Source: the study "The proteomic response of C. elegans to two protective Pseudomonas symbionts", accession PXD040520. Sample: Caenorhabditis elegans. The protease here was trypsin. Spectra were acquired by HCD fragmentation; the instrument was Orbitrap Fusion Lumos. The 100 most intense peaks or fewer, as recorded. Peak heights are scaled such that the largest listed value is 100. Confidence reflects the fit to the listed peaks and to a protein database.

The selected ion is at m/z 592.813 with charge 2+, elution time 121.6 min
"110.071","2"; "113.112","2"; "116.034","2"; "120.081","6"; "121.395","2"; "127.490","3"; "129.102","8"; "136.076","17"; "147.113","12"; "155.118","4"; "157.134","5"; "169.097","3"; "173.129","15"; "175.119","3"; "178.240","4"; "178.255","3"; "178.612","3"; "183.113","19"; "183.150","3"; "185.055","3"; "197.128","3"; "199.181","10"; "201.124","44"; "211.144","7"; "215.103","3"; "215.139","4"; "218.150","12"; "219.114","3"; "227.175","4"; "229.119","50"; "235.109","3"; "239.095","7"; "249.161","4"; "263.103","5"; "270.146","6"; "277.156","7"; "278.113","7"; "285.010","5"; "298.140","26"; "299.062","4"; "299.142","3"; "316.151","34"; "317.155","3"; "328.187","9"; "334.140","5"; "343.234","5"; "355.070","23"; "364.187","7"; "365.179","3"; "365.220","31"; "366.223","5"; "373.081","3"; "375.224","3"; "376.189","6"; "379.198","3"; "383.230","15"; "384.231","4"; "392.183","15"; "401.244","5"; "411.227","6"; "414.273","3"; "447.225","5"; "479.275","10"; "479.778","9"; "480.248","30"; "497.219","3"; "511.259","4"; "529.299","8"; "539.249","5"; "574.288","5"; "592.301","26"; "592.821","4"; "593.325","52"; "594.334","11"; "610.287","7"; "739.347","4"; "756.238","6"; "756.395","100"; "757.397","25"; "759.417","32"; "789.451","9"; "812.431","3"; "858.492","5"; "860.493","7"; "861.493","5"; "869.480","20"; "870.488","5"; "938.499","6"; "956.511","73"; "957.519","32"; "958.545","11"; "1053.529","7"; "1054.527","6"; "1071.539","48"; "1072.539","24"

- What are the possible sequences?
  LDSLYLDFAK
P(correct): 99%
Alternative assignments: none found

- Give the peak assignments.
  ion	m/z
F immonium	120.08
y(1)-H2O	129.10
Y immonium	136.08
y(1)	147.11
a(2)	201.12
y(2)	218.15
internal-FA	219.11
b(2)	229.12
internal-DF-CO	235.11
internal-LY-CO	249.16
internal-DF	263.10
internal-LY	277.16
b(3)-H2O	298.14
b(3)-H2O+i	299.14
b(3)	316.15
b(3)+i	317.16
internal-DFA	334.14
internal-SLY	364.19
y(3)	365.22
y(3)+i	366.22
internal-LDF	376.19
internal-YLD	392.18
b(4)-H2O	411.23
internal-LDFA	447.23
y(4)	480.25
internal-YLDF	539.25
b(5)-H2O	574.29
y(6)	756.40
y(6)+i	757.40
y(7)	869.48
y(7)+i	870.49
y(8)-H2O	938.50
y(8)	956.51
y(8)+i	957.52
y(9)-H2O	1053.53
y(9)-H2O+i	1054.53
y(9)	1071.54
y(9)+i	1072.54

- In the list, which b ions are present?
  b2 and b3.

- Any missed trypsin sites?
  Missed sites: 0.